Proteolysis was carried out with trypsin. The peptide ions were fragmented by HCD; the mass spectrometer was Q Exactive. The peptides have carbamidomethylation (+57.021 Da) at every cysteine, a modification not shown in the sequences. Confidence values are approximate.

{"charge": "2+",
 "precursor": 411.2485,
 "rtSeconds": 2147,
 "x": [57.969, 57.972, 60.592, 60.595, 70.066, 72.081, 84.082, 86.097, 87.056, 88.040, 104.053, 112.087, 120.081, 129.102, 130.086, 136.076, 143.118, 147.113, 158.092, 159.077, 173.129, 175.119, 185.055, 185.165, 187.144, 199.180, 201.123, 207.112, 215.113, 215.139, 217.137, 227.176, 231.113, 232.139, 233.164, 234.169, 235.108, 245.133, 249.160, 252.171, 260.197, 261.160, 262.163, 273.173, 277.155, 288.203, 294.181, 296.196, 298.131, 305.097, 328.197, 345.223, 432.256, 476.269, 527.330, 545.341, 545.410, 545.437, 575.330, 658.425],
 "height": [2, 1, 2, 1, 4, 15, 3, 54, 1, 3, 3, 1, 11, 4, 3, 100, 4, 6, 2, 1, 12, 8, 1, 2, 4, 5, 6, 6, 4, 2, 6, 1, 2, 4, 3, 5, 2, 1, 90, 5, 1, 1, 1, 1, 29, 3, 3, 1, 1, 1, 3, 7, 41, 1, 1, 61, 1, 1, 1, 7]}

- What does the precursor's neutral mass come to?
  Multiplying (m/z − 1.00728) by 2 gives a neutral mass of 820.482 Da.

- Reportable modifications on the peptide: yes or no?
  No, there is none to report.

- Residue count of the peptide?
  It has 7 residues.

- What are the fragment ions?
  175.119 y1 +R
232.139 y2 +G
345.223 y3 +I
432.256 y4 +S
545.341 y5 +I
273.173 y5++
658.425 y6 +L
277.155 b2 +YL
158.092 y1-NH3
215.113 y2-NH3
328.197 y3-NH3
527.330 y5-H2O
249.160 a2
173.129 internal IS-CO
199.180 internal LI-CO
201.123 internal IS
227.176 internal LI
86.097 imm. L/I
112.087 imm. R-NH3
136.076 imm. Y

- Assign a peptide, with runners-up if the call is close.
  #1 YLISIGR [confident]

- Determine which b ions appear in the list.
  b2.